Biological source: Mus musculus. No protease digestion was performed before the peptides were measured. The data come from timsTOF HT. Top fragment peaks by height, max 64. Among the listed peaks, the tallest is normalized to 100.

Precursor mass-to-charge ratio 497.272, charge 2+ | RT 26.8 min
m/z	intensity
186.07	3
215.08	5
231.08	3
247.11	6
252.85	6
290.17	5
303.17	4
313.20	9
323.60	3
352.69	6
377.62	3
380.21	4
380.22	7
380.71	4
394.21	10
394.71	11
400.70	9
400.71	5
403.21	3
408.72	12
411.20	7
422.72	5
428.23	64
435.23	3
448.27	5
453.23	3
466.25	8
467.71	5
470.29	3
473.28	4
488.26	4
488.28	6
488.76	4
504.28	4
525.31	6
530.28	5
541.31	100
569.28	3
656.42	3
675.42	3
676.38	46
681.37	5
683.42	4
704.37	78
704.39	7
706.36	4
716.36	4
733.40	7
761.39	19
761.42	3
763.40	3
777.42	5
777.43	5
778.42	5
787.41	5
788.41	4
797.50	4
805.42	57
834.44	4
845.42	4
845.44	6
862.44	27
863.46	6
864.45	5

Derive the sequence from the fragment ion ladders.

A precursor at m/z 497.272 with charge 2+ means a neutral mass of 992.529 Da.

We read the b series from the N-terminus, starting from a proton (1.007):
b ion 313.20: +312.19 = a gap consistent with R + R
b ion 428.23: +115.03 = D
b ion 541.31: +113.08 = L/I
b ion 704.37: +163.06 = Y
b ion 805.42: +101.05 = T
b ion 862.44: +57.02 = G
Step from the final b ion to the whole peptide (MH+ - H2O): 113.09 = L/I

Sequence with mass gaps: (312.19 Da)DLYTGL. L = Leu or Ile.

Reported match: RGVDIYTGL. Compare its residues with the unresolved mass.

312.19 = RGV (calculated 312.191)
Calculated mass 992.529 Da; observed 992.529 Da.

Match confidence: high, 99%
Fragment ions:
313.20	b3
352.69	b6++
394.21	b7-H2O++
403.21	b7++
411.20	b4-NH3
422.72	b8-H2O++
428.23	b4
435.23	y4-H2O
453.23	y4
488.26	p-H2O++
488.76	p-NH3++
541.31	b5
676.38	a6
704.37	b6
777.42	a7
787.41	b7-H2O
788.41	b7-NH3
805.42	b7
834.44	a8
845.42	b8-NH3
862.44	b8